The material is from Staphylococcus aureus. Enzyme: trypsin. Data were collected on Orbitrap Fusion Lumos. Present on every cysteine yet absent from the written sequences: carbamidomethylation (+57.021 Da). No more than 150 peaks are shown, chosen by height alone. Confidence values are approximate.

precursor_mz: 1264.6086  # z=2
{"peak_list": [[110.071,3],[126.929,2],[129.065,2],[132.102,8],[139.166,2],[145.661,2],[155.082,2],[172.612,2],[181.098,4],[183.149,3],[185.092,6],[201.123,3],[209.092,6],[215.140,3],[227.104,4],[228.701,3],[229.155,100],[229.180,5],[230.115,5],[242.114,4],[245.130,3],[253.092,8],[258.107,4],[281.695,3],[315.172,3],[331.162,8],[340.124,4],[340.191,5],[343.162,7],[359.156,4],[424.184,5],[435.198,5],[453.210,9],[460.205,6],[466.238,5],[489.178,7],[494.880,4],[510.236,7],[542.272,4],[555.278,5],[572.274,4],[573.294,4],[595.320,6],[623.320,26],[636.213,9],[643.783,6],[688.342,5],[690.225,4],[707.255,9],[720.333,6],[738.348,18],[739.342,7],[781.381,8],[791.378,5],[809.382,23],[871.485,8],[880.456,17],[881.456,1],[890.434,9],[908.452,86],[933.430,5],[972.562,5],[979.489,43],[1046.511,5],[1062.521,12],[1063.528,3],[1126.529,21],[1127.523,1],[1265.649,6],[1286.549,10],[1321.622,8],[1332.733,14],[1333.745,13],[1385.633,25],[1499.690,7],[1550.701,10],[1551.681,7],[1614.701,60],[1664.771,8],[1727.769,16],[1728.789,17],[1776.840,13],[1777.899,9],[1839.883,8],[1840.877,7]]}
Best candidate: HDSIGIDAVAM(+15.99)CVNDILTTGAEPL
How sure: confident
Modifications: oxidation on M11 | Calculated mass: 2527.1934 Da | Mass error: +3.6 ppm | Bonds covered: 18 of 23 | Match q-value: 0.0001 | From protein: Phosphoribosylformylglycinamidine cyclo-ligase (purM, P67721) | Residues: 77-100 | Taxon: Staphylococcus aureus | Neutral mass: 2527.203 Da | Cleavage: one end was not made by the enzyme
Ions assigned: y2 = 229.155, b9 = 908.452, b15 = 1614.701, b10 = 979.489, b6 = 623.320, b13 = 1385.633, b8 = 809.382, b11 = 1126.529, b7 = 738.348, a9 = 880.456, b16 = 1727.769, b11-CH4SO = 1062.521, b12 = 1286.549, b15-CH4SO = 1550.701, b9-H2O = 890.434, b4 = 453.210, y1 = 132.102, b2 = 253.092, int. TTGA = 331.162, b13-CH4SO = 1321.622, b14 = 1499.690, int. CVND = 489.178, b5 = 510.236, int. NDI = 343.162, a6 = 595.320, int. EP-H2O = 209.092, b12++ = 643.783, b7-H2O = 720.333, b8-H2O = 791.378, y7 = 688.342, b4-H2O = 435.198, y3-H2O = 340.191, int. TGA = 230.115, b3 = 340.124, int. TGAE = 359.156, int. EP = 227.104, int. GAE = 258.107, int. SI = 201.123, Imm-H = 110.071, int. LT = 215.140, b11-CH4SO isotope = 1063.528, int. GA = 129.065, b11 isotope = 1127.523, a9 isotope = 881.456